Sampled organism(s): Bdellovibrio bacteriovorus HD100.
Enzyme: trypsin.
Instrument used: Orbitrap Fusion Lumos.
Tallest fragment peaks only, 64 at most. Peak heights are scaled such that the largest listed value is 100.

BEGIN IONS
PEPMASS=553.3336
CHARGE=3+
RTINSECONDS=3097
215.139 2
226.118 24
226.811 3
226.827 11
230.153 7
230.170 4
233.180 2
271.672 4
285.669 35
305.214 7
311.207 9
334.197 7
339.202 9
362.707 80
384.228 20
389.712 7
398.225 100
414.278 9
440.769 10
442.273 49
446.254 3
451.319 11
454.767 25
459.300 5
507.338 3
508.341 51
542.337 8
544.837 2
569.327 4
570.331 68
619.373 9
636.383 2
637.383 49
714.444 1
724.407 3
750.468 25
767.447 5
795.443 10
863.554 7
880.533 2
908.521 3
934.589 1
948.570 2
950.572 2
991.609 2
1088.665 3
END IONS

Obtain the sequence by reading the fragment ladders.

Precursor at m/z 553.3336 and 3+, hence neutral mass 1656.979 Da.

y series (read from the C-terminus; start 19.018, water plus a proton):
y1 451.319: +432.301 = K(+304.21)
y2 508.341: +57.022 = G
y3 637.383: +129.042 = E
y4 750.468: +113.085 = L/I
y5 863.554: +113.086 = L/I
y6 934.589: +71.035 = A
y7 991.609: +57.020 = G
y8 1088.665: +97.056 = P
Mass difference, last y ion to MH+: 569.32 = a gap, perhaps H + Q, after taking off the terminal +304.21

b ions read from the N-terminal end; the starting point is a proton (1.007):
b1 442.273: +441.266 = H with the terminal +304.21
b2 570.331: +128.058 = Q
b4 724.407: +154.076 = a gap, perhaps G + P
b5 795.443: +71.036 = A
b6 908.521: +113.078 = L/I

The peptide matched here is [+304.2071]-HQPGALLEGK[+304.2071]; its mass is calculated as 1656.981 Da. Caveat: nothing in these steps tells L from I.

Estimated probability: 0.99
Matched peaks: y1 at 451.319 | y2 at 508.341 | y3 at 637.383 | y4 at 750.468 | y5 at 863.554 | y6 at 934.589 | y7 at 991.609 | y8 at 1088.665 | y8^2 at 544.837 | b1 at 442.273 | b2 at 570.331 | b2^2 at 285.669 | b3^2 at 334.197 | b4 at 724.407 | b4^2 at 362.707 | b5 at 795.443 | b5^2 at 398.225 | b6 at 908.521 | b6^2 at 454.767 | y3-H2O at 619.373 | b5-NH3^2 at 389.712 | b6-NH3^2 at 446.254 | a1 at 414.278 | a2 at 542.337 | a5 at 767.447 | a6 at 880.533 | QP internal at 226.118 | PGAL internal at 339.202 | cleaved tag at 305.214